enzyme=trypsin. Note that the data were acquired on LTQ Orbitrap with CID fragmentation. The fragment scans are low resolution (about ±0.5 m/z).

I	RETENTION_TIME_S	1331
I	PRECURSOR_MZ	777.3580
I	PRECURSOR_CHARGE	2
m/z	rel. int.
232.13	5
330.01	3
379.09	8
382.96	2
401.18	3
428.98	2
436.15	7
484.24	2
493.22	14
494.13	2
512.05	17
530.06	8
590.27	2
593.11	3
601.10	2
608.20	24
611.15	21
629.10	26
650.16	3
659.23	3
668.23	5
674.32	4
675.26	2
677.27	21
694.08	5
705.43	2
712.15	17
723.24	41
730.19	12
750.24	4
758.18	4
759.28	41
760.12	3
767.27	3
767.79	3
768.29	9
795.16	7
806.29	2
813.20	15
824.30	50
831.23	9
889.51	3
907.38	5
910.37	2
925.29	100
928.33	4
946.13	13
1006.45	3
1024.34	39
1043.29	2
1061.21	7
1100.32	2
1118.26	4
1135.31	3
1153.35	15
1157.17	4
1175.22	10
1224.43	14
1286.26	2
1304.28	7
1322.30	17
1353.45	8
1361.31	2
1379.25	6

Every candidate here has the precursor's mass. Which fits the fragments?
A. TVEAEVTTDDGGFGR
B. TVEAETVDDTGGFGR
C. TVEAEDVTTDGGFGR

A fits best. Totals of matched b and y ions: 25 for A, 19 for B and 19 for C.

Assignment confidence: 99%
Interpreted peaks:
925.29,y9
824.30,y8
723.24,y7
1024.34,y10
629.10,b6
608.20,y6
611.15,b6-H2O
677.27,y13²⁺
712.15,b7-H2O
512.05,b5-H2O
1322.30,b13
1153.35,y11
813.20,b8-H2O
1224.43,y12
493.22,y5
946.13,b9
730.19,b7
1175.22,b12
768.29,prec-H2O²⁺
831.23,b8
1353.45,y13
379.09,y3
530.06,b5
1061.21,b10
436.15,y4
1304.28,b13-H2O
232.13,y2
907.38,y9-H2O
928.33,b9-H2O
1118.26,b11
1006.45,y10-H2O
401.18,b4
1135.31,y11-H2O
330.01,b3
1043.29,b10-H2O
806.29,y8-H2O
494.13,y5 M+1
601.10,a6
1100.32,b11-H2O
382.96,b4-H2O
1361.31,b14-H2O